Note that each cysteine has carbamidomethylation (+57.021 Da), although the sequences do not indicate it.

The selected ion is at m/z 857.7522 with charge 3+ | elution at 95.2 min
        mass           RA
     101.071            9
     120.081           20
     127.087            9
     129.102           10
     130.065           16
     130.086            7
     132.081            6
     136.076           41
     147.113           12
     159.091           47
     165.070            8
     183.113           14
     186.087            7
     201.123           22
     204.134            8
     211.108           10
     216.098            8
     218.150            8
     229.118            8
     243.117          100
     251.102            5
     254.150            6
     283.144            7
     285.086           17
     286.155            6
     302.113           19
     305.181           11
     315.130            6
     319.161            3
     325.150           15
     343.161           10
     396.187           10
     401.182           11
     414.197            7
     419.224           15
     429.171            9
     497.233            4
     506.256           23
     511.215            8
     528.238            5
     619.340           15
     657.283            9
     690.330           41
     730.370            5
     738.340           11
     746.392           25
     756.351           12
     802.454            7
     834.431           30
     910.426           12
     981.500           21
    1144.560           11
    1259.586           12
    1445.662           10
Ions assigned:
y1 147.113
y2 218.150
y3 305.181
y4 419.224
y5 506.256
y6 619.340
y8 834.431
y9 981.500
y10 1144.560
y11 1259.586
y12 1445.662
b2 229.118
b3 343.161
b4 414.197
b6 657.283
b7 756.351
y1-H2O 129.102
y1-NH3 130.086
y7-NH3 730.370
b2-H2O 211.108
b3-H2O 325.150
b4-H2O 396.187
b5-H2O 511.215
b7-H2O 738.340
b9-H2O 910.426
a2 201.123
internal NA 186.087
internal SQ 216.098
internal VW 286.155
internal WD 302.113
internal ADQ 315.130
internal VWD 401.182
internal NADQ 429.171
imm. Q 101.071
imm. F 120.081
imm. Y 136.076
imm. W 159.091
Best candidate: EVNADQVATVVWDYFSQLSNSAK (99%)
Modified residues: none | Molecular formula: C114H171N29O39 | Bonds covered: 16 of 22 | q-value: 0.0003 | Protein's organism: Equus caballus | Order taken from the database: E1-V2, D5-Q6, A8-V11, S16-Q17

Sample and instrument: The sample is from Equus caballus. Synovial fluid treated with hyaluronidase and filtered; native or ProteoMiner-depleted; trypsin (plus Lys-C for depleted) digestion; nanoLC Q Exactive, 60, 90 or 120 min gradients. Conditions of this sample: material: synovial fluid; extract: ProteoMiner depleted. Enzyme: trypsin. The measurements were made on Q Exactive.